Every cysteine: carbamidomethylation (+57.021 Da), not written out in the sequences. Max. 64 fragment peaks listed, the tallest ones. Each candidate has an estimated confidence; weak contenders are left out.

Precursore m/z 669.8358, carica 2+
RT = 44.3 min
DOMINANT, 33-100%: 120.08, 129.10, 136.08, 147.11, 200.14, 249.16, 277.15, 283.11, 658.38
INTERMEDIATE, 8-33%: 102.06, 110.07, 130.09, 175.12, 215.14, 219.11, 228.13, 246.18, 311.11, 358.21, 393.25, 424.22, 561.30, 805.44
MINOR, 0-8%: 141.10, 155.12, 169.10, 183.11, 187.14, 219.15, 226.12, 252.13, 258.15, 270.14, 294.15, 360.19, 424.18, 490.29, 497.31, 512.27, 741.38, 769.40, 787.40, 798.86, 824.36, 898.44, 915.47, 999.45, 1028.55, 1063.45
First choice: M(+15.99)YIQEPATIEK (firm, 99%)
Elemental formula: C59H95N13O20S
Theoretical neutral mass: 1337.6537 Da
Error: +2.5 ppm
Bond coverage: 6 of 10
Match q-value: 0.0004
Precursor neutral mass: 1337.657 Da
Residues whose order the peaks leave open: M1-Y2, P6-A7, T8-E10
Peak identities: imm(E) = 102.06; y1-H2O = 129.10; y1-NH3 = 130.09; imm(Y) = 136.08; y1 = 147.11; internal PAT-H2O = 252.13; y2-H2O = 258.15; internal PAT = 270.14; a2 = 283.11; b2 = 311.11; b3-CH4SO = 360.19; b3 = 424.18; y4 = 490.29; internal PATIE = 512.27; y6 = 658.38; y7-H2O = 769.40; y7 = 787.40; y8-NH3 = 898.44; y8 = 915.47; y9 = 1028.55

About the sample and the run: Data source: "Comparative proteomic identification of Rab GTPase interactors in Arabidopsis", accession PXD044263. The sample is from Arabidopsis thaliana. Conditions of this sample: strain: Col-0; material: roots; treatment: naphthyl acetic acid; dose: 5 µM; time: 3 days after treatment (17 days growth); medium: 0.3x Murashige and Skoog, 1% sucrose, liquid; extract: anti-GFP co-immunoprecipitation of crosslinked microsomes. Protease used: trypsin. MS/MS acquired on Q Exactive.